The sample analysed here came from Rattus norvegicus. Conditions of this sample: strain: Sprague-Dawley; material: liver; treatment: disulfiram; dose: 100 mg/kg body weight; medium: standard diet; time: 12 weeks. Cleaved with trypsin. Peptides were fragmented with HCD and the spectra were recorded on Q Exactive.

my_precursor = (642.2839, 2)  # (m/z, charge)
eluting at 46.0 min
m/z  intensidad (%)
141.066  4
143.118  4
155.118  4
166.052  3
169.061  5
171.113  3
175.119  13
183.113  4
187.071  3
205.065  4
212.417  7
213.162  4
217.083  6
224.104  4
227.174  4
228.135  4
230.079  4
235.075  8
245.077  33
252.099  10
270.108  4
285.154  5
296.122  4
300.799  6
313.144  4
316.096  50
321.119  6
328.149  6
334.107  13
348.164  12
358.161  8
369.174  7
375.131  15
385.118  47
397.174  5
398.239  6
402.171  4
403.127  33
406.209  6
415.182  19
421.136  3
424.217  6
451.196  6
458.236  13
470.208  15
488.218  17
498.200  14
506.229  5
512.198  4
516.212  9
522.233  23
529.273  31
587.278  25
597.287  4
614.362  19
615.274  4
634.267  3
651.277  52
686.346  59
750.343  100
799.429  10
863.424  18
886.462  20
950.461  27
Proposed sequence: EGM(+15.99)SIVEAM(+15.99)ER (prob. 0.99)
Theoretical neutral mass: 1282.5533 Da
Precursor mass error: -0.1 ppm
Matched intensity: 58%
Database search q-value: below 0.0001
Measured neutral mass: 1282.553 Da
Residues the ladder does not order: E1-G2, M9-E10
Annotated peaks: 175.12 = y1; 451.20 = y3; 522.23 = y4; 651.28 = y5; 750.34 = y6; 863.42 = y7; 950.46 = y8; 187.07 = b2; 334.11 = b3; 421.14 = b4; 458.24 = y4-CH4SO; 587.28 = y5-CH4SO; 686.35 = y6-CH4SO; 799.43 = y7-CH4SO; 886.46 = y8-CH4SO; 169.06 = b2-H2O; 270.11 = b3-CH4SO; 316.10 = b3-H2O; 403.13 = b4-H2O; 516.21 = b5-H2O; 615.27 = b6-H2O; 205.07 = internal-GM(+15.99); 213.16 = internal-IV; 235.08 = internal-M(+15.99)S